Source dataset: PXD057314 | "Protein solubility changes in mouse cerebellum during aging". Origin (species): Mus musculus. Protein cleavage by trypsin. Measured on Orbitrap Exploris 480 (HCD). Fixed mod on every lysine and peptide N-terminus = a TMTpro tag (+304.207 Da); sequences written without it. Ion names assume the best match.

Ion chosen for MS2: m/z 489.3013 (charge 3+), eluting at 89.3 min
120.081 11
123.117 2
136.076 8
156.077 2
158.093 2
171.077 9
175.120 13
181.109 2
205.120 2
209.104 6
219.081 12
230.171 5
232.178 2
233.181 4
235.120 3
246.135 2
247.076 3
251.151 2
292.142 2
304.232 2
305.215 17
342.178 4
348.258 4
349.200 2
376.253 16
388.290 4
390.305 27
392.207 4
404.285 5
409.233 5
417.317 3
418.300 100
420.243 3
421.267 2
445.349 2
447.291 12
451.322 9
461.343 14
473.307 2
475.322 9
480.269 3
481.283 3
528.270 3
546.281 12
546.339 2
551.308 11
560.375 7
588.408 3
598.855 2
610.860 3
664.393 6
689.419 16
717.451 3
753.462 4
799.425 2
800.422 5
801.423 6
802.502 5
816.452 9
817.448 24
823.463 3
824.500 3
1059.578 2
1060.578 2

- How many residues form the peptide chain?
  Peptide length = 11 residues.

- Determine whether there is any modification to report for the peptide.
  No, there is none to report.

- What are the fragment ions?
  y1 at 175.120; y3 at 409.233; y3^2+ at 205.120; y4 at 480.269; y5 at 551.308; y6 at 664.393; b1 at 376.253; b2 at 447.291; b3 at 560.375; b4 at 689.419; b5 at 802.502; y1-NH3 at 158.093; y3-NH3 at 392.207; a1 at 348.258; intact tag at 305.215

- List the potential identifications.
    AALELLAAPHR - 99%

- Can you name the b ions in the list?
  b1, b2, b3, b4 and b5.

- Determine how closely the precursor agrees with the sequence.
  Calc. m/z 489.2985, error +5.7 ppm.

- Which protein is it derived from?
  F-box/LRR-repeat protein 8 (Fbxl8, Q8CIG9), residues 206 to 216.